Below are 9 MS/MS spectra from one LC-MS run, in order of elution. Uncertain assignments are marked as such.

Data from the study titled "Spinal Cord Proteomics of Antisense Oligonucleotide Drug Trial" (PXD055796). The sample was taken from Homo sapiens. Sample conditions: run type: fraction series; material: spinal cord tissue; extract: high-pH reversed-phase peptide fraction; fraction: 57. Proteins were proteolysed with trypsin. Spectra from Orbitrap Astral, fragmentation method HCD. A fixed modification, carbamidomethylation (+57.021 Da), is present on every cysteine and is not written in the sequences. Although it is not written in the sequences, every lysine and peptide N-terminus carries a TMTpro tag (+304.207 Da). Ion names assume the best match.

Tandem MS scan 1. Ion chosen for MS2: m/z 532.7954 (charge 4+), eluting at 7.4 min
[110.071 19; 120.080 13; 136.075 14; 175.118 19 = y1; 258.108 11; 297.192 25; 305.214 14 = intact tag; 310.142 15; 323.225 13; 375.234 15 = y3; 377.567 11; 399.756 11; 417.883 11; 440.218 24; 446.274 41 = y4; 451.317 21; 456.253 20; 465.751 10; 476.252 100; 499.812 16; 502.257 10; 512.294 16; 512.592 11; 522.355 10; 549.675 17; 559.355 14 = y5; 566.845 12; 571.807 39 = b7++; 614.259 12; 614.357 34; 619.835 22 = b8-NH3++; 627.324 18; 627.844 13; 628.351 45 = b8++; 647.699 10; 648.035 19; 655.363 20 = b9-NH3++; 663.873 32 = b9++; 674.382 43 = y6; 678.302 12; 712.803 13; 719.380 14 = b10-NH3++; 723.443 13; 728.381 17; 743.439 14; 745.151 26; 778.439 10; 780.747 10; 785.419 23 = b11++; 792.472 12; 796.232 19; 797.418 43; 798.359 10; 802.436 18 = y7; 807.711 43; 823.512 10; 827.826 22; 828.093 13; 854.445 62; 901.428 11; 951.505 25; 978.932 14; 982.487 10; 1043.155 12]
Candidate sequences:
1. LEVERD(-18.01)NLAQDLATVR (0.30)
2. LE(-18.01)VERDNLAQDLATVR (0.30)
3. LEVE(-18.01)RDNLAQDLATVR (0.30)
4. other (0.10)
The site of the modification is ambiguous.

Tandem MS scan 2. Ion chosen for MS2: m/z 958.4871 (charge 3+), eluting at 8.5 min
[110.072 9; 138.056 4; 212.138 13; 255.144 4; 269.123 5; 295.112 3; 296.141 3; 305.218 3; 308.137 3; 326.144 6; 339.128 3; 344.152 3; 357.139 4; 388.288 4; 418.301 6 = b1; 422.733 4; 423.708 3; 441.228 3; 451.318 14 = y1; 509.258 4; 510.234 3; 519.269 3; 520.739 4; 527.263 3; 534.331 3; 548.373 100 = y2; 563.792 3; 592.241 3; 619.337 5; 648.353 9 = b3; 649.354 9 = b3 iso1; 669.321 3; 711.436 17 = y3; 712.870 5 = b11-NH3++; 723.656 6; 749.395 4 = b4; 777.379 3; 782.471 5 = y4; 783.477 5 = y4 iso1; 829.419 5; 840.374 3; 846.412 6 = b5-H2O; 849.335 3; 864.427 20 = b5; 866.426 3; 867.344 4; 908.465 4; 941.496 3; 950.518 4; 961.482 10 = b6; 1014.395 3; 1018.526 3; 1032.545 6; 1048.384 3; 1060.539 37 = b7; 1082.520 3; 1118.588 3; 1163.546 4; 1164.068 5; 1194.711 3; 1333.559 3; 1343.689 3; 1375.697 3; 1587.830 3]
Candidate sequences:
1. LDDTDPVPRGAGSAMSTDAYPK with an M+1 precursor (0.90)
Calculated mass: 2871.4570 Da
Cleavages seen: 10 of 21

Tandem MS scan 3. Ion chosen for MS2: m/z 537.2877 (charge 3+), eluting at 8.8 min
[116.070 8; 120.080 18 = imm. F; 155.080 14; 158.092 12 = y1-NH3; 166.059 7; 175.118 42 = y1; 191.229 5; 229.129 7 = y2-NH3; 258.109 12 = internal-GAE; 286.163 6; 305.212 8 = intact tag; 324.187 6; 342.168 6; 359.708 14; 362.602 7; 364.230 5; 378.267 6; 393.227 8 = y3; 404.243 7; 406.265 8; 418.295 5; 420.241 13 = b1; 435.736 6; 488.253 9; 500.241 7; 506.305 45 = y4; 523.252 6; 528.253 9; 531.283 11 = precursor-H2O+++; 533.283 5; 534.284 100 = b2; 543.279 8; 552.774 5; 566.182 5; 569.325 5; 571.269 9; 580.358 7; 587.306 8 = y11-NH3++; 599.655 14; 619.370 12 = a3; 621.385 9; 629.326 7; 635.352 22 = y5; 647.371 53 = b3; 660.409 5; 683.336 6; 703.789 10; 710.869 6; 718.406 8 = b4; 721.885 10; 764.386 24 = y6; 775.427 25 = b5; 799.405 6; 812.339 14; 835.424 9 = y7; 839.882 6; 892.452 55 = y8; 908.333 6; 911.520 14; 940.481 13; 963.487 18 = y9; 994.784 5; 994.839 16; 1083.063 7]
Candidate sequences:
1. N(+0.98)NLAGAEELFAR (0.98)
Calculated mass: 1608.8432 Da
Cleavages seen: 10 of 11

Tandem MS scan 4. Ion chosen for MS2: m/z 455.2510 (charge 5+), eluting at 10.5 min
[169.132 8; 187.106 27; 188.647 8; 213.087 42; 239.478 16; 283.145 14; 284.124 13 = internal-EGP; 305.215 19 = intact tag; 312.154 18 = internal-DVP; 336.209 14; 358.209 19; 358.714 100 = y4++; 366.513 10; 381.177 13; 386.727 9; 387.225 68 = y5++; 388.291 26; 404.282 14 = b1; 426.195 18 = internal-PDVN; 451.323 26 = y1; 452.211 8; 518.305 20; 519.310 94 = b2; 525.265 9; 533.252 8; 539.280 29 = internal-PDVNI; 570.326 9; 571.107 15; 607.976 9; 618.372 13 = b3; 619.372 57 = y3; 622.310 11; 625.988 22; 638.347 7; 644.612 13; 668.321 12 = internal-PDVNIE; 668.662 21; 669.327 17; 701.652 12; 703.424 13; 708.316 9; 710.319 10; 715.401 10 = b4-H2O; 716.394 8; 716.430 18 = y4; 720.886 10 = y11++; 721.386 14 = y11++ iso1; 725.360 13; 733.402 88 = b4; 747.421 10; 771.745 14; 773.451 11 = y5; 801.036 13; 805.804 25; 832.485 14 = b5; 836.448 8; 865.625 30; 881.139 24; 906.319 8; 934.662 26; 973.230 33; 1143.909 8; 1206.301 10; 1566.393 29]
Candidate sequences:
1. VDVDVPDVNIEGPD(-18.01)AK (0.85)
2. other (0.15)
Calculated mass: 2271.2244 Da
Cleavages seen: 9 of 15

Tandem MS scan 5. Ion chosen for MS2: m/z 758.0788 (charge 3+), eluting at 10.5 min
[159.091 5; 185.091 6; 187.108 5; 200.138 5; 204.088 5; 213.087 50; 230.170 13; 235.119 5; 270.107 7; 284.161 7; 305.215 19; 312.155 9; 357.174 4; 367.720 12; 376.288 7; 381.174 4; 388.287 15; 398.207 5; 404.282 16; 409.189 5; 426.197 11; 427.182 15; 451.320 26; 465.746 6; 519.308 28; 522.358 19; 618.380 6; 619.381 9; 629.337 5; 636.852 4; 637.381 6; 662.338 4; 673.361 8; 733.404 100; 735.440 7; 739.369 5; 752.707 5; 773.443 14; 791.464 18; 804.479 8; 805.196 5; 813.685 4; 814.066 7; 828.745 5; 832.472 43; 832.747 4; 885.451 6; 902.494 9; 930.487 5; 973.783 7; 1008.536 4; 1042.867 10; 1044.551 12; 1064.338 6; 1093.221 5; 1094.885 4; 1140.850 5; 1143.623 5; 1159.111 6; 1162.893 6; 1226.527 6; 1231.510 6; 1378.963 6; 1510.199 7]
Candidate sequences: no peptide assigned

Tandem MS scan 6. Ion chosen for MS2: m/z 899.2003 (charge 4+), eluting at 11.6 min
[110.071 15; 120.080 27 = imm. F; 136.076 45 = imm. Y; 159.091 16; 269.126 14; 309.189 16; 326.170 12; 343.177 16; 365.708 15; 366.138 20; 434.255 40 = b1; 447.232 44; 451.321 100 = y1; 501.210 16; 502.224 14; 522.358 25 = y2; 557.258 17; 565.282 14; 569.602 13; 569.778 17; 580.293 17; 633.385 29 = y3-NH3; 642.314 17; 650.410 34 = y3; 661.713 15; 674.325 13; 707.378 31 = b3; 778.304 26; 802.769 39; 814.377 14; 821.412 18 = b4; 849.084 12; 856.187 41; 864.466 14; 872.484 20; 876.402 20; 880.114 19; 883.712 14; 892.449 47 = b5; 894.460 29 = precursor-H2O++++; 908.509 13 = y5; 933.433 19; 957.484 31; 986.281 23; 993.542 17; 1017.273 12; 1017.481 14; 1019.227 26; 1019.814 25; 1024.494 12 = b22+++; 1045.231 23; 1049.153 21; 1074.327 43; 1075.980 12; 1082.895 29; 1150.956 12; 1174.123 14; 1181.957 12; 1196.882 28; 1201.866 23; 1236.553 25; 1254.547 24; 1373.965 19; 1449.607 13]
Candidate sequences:
1. EICNAYTELN(+0.98)DPMRQRQLFEEQAK with an M+1 precursor (0.45)
2. EICNAYTELNDPMRQRQ(+0.98)LFEEQAK with an M+1 precursor (0.20)
3. EICNAYTELNDPMRQ(+0.98)RQLFEEQAK with an M+1 precursor (0.15)
4. EICNAYTELNDPMRQRQLFEEQAK with an M+2 precursor (0.10)
Either deamidation, or the instrument picked a heavier isotope.

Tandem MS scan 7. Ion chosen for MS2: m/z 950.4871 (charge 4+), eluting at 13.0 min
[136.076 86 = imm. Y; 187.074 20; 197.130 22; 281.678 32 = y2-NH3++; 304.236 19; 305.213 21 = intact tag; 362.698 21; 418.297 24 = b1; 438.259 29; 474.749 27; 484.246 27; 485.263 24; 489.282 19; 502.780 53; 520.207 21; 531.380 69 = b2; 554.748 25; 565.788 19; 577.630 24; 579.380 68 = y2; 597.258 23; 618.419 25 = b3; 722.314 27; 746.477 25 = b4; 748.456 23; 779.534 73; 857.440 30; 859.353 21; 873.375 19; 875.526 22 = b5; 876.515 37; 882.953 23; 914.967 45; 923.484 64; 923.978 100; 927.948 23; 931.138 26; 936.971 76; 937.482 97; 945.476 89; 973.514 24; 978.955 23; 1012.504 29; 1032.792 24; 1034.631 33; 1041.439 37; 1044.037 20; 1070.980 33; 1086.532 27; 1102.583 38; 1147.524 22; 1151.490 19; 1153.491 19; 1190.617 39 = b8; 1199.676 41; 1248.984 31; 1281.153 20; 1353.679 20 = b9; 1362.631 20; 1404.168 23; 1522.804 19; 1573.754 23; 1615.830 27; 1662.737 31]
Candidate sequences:
1. LLSQEEGEYFNVPVPPEGSEAN(+0.98)EELRQK with an M+1 precursor (0.55)
2. LLSQEEGEYFN(+0.98)VPVPPEGSEANEELRQK with an M+1 precursor (0.30)
3. other (0.15)

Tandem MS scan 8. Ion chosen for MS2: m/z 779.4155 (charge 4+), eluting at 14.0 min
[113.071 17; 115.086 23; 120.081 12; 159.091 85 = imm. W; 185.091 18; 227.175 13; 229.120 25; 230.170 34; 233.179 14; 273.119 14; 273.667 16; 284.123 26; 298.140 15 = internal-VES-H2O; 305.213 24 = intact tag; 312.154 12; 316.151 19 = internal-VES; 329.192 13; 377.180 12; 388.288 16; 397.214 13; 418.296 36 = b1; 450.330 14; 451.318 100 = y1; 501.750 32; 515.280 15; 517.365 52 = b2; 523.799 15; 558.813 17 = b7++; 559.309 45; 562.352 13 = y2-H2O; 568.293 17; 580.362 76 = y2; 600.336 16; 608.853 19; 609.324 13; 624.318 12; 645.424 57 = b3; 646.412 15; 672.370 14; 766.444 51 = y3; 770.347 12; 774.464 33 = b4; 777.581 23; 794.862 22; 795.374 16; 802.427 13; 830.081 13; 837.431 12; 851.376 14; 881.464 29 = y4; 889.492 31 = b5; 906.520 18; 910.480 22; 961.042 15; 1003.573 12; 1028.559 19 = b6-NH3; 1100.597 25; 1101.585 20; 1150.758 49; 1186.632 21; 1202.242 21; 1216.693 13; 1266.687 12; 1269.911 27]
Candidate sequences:
1. IVQEDRAVESRTTDLLTDWEK with an M+2 precursor (0.70)
2. IVQ(+0.98)EDRAVESRTTDLLTDWEK with an M+1 precursor (0.20)
Either deamidation, or the instrument picked a heavier isotope.

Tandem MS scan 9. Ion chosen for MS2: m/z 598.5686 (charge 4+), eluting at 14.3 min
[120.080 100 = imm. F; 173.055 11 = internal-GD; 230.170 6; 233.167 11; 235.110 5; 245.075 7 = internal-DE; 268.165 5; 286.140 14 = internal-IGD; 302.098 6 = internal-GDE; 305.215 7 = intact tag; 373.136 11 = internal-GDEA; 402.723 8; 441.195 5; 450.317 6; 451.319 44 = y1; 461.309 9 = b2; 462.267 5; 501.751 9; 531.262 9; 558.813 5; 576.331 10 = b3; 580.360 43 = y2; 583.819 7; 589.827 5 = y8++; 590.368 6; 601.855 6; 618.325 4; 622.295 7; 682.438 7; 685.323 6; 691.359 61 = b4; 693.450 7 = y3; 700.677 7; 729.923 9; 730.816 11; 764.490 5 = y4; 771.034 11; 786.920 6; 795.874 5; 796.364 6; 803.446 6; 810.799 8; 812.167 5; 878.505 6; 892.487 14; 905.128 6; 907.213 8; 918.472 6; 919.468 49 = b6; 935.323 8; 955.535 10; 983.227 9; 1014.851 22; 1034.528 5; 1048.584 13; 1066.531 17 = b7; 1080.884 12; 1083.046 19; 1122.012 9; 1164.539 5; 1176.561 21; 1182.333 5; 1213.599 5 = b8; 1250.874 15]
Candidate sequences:
1. GVDDLDFFIGDEAIEK (0.99)
Calculated mass: 2390.2503 Da
Cleavages seen: 10 of 15